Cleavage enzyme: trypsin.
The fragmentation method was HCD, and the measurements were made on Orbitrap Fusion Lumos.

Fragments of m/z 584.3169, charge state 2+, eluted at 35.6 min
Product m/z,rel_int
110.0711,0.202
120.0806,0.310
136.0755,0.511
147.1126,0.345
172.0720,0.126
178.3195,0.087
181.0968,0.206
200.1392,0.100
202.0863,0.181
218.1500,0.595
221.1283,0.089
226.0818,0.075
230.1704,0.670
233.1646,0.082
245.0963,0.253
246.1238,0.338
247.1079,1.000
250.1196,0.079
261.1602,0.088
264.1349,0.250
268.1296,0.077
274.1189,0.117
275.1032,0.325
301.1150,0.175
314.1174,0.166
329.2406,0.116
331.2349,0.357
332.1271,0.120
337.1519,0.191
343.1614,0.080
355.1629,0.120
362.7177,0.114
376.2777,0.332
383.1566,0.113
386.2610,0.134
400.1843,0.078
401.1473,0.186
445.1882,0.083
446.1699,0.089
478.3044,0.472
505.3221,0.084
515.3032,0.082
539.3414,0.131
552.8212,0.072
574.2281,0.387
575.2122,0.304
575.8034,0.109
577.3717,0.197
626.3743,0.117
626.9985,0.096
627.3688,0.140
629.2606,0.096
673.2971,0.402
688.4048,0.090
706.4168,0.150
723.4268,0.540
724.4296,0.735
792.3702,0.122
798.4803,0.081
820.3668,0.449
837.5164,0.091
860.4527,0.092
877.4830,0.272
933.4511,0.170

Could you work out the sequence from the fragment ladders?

For precursor m/z 584.3169 and charge 2+: neutral mass 1166.619 Da.

From a start of water plus a proton (19.018), the y ions read from the C-terminal end:
y1 376.2777: +357.2599 = K(+229.16)
y2 539.3414: +163.0637 = Y
y3 626.3743: +87.0329 = S
y4 723.4268: +97.0525 = P
The gap from the last y ion to the whole peptide (MH+) is 444.20, which corresponds to a gap (residues unknown)

The b series is read from the N-terminus and starts from a proton (1.007):
b2 245.0963: +244.0890 = a gap, perhaps D + E, or M(+15.99) + P
b3 332.1271: +87.0308 = S
b? 792.3702: +460.2431 = a gap (residues unknown)
What is left from the last b ion to MH+ less water: 357.25 = K(+229.16)

Across the two ladders, b 332.1271 to the complement of y 723.4268: 113.08 = L/I

Together the steps give (244.0890 Da)SLPSYK[+229.1629], with each open stretch written as its mass. Read L as L or I.

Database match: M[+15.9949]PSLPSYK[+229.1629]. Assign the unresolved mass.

244.0890: M[+15.9949]P, 244.088 by calculation
Total: 1166.621 Da calculated, 1166.619 Da from the precursor.

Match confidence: fairly confident
Interpreted peaks: 136.0755 = immonium Y, 181.0968 = b2-CH4SO, 230.1704 = tag ion, 245.0963 = b2, 268.1296 = b3-CH4SO, 314.1174 = b3-H2O, 332.1271 = b3, 376.2777 = y1, 539.3414 = y2, 575.8034 = parent-NH3²⁺, 626.3743 = y3, 723.4268 = y4, 792.3702 = b7